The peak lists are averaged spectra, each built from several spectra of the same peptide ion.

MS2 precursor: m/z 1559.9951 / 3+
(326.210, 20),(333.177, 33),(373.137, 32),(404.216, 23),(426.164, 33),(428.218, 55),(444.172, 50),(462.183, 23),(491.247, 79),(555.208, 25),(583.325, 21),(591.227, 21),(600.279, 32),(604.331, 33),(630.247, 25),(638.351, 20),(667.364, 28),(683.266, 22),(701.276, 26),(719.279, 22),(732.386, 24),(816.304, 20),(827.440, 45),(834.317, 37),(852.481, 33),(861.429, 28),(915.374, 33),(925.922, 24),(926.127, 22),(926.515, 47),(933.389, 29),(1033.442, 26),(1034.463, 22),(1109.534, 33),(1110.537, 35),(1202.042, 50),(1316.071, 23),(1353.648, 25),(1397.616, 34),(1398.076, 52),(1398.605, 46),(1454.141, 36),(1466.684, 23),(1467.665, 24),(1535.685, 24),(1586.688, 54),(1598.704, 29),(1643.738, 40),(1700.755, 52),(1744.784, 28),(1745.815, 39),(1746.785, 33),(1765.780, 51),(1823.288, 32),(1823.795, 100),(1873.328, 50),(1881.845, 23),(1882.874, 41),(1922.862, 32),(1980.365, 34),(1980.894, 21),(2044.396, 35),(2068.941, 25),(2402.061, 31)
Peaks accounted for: 333.177 y3+ +DAK; 404.216 y4+ +A; 491.247 y5+ +S; 604.331 y6+ +L; 732.386 y7+ +Q; 861.429 y8+ +E; 1109.534 y10+ +TF; 1353.648 y12+ +N[+0.9840]E; 1467.665 y13+ +N; 1598.704 y14+ +M; 1745.815 y15+ +F; 1882.874 y16+ +H; 2068.941 y17+ +W; 2402.061 y20+ +GEF; 1398.076 y23++ +YN[+0.9840]D; 1586.688 y26++ +TYL; 1700.755 y28++ +N[+0.9840]L; 1823.795 y30++ +DM; 1873.328 y31++ +V; 1922.862 y32++ +V; 1980.365 y33++ +D; 2044.396 y35++ +GA; 462.183 b5+; 591.227 b6+ +E; 719.279 b8+ +GA; 834.317 b9+ +D; 933.389 b10+ +V; 373.137 b4-H2O+; 444.172 b5-H2O+; 630.247 b7-H2O+; 701.276 b8-H2O+; 816.304 b9-H2O+; 915.374 b10-H2O+; 1110.537 y10+ M+1; 1980.894 y33++ M+1
First choice: STDSAEGADVVDMN[+0.9840]LTYLYN[+0.9840]DGEFWHFMNN[+0.9840]ETFEQLSADAK
Confidence: fairly high
Alternatives: STDSAEGADVVDMN[+0.9840]LTYLYN[+0.9840]DGEFWHFMN[+0.9840]NETFEQLSADAK - very low
The site of the modification is ambiguous.
Intensity explained: 58%
Order not fixed by the main ion series: S1-A5, G7-A8, D12-M13, N14-L15, T16-L18, Y19-D21, G22-F24, N30-E31, T32-F33, D39-K41

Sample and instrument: The analysed material came from Escherichia coli. Method used for fragmentation: HCD.